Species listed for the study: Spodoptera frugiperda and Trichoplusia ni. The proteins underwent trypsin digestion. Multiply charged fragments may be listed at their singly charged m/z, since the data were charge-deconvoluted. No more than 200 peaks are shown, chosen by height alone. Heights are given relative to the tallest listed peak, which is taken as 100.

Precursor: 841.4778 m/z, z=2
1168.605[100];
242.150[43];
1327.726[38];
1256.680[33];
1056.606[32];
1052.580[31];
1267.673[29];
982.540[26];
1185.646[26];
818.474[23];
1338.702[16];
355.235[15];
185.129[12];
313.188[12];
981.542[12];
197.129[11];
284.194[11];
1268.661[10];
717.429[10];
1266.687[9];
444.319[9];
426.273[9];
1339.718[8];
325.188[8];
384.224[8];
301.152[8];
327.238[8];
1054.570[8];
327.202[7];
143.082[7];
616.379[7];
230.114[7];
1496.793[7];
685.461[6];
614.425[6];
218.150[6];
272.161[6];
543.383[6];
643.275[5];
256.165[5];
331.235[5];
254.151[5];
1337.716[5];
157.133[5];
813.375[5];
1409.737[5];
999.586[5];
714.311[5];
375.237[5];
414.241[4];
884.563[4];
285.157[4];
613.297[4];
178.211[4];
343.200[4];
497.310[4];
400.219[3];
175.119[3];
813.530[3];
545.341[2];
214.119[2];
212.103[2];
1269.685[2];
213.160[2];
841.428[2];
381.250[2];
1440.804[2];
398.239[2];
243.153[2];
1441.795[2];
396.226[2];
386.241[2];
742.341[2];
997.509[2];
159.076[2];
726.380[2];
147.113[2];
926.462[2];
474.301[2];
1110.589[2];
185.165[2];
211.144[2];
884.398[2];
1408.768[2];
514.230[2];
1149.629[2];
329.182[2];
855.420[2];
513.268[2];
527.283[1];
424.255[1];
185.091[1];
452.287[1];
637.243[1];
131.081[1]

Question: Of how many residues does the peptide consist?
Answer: Residue count: 18.

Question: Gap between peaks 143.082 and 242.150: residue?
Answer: Spacing 99.068 -> valine (V), residue mass 99.068.

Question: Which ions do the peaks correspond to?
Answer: 143.082 [b2] | 147.113 [y1] | 157.133 [internal IA-CO] | 185.129 [internal IA] | 185.165 [internal VI-CO] | 213.160 [internal VI] | 218.150 [y2] | 242.150 [b3] | 243.153 [b3 13C] | 256.165 [internal IAA] | 327.238 [a4] | 331.235 [y3] | 355.235 [b4] | 426.273 [b5] | 444.319 [y4] | 497.310 [b6] | 543.383 [y5] | 614.425 [y6] | 685.461 [y7] | 813.530 [y8] | 884.563 [y9] | 997.509 [b11] | 999.586 [y10] | 1056.606 [y11] | 1185.646 [y12] | 1256.680 [y13] | 1327.726 [y14] | 1440.804 [y15]

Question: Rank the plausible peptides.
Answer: {"AAVIAAEGDAQAAVLLAK": "99%"}

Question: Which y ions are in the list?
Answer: y1, y2, y3, y4, y5, y6, y7, y8, y9, y10, y11, y12, y13, y14 and y15.